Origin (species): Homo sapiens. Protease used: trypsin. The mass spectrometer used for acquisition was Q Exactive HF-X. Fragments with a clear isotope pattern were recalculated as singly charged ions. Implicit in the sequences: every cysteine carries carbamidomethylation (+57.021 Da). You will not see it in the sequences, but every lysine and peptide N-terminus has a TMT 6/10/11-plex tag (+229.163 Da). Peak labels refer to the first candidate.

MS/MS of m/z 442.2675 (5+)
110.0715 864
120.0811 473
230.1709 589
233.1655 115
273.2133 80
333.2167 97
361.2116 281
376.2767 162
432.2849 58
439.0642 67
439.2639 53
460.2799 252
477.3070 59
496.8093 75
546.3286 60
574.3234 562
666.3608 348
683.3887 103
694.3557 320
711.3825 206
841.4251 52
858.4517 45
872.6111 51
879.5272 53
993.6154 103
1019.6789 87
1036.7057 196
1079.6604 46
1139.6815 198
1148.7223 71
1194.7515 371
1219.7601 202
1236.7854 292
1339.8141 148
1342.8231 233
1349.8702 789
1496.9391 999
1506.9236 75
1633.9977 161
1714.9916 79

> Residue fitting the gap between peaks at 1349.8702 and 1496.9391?
Between the peaks lies a gap of 147.0689, matching phenylalanine (F), for which the residue mass is 147.0684.

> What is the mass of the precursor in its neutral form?
Subtract 1.00728 from the m/z and multiply the result by 5: 2206.301 Da.

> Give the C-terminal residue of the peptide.
K (lysine).

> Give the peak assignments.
{"imm(H)": 110.0715, "imm(F)": 120.0811, "cleaved tag": 230.1709, "a1": 333.2167, "b1": 361.2116, "y1": 376.2767, "a2": 432.2849, "b2": 460.2799, "a3": 546.3286, "b3": 574.3234, "a4": 683.3887, "b4-NH3": 694.3557, "b4": 711.3825, "b5-NH3": 841.4251, "b5": 858.4517, "y3-NH3": 872.6111, "y4-NH3": 1019.6789, "y4": 1036.7057, "y5-NH3": 1148.7223, "y6-NH3": 1219.7601, "y6": 1236.7854, "y7": 1349.8702, "y8": 1496.9391, "y9": 1633.9977}

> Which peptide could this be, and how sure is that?
MVNHFIAEFKRK
Assignment confidence: almost certain, 99%

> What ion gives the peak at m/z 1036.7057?
m/z 1036.7057 represents y4, namely the last 4 residues (FKRK), charge 1+.

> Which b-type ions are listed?
b1, b2, b3, b4 and b5.